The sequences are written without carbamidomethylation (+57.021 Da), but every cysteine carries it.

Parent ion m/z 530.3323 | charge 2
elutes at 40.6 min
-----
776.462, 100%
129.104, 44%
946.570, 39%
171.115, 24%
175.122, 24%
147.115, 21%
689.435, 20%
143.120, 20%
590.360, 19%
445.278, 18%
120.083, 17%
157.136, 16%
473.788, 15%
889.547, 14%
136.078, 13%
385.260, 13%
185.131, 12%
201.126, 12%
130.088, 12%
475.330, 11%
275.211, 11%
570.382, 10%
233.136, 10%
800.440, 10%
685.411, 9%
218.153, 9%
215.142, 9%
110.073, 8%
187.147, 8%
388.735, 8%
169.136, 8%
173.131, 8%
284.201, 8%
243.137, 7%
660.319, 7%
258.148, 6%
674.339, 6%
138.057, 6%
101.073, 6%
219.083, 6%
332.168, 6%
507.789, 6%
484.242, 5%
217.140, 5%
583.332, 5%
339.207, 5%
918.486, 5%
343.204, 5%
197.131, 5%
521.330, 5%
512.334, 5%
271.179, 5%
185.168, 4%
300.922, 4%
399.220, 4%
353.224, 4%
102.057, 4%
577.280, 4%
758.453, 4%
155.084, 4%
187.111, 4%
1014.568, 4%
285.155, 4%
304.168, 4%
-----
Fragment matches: 147.115 y1 +K | 275.211 y2 +K | 475.330 y4 +SL | 590.360 y5 +D | 689.435 y6 +V | 776.462 y7 +S | 388.735 y7^2 | 889.547 y8 +I | 445.278 y8^2 | 946.570 y9 +G | 473.788 y9^2 | 171.115 b2 +LG | 284.201 b3 +I | 129.104 y1-H2O | 130.088 y1-NH3 | 758.453 y7-H2O | 353.224 b4-H2O | 143.120 a2 | 521.330 precursor-H2O^2 | 173.131 IS-CO internal | 187.111 SV internal | 201.126 IS internal | 258.148 GIS internal
Proposed peptide: LGISVDSLKK
ID confidence: firm
Competing matches: none found
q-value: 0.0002
Order not shown by the fragments: S7-L8

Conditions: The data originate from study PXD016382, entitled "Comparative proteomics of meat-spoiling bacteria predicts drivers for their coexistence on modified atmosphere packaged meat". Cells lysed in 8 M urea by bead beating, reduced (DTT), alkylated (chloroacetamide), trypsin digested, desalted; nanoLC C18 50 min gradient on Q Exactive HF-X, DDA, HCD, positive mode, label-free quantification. Digestion protease: trypsin. The instrument in this experiment was Q Exactive HF-X; ions were fragmented by HCD.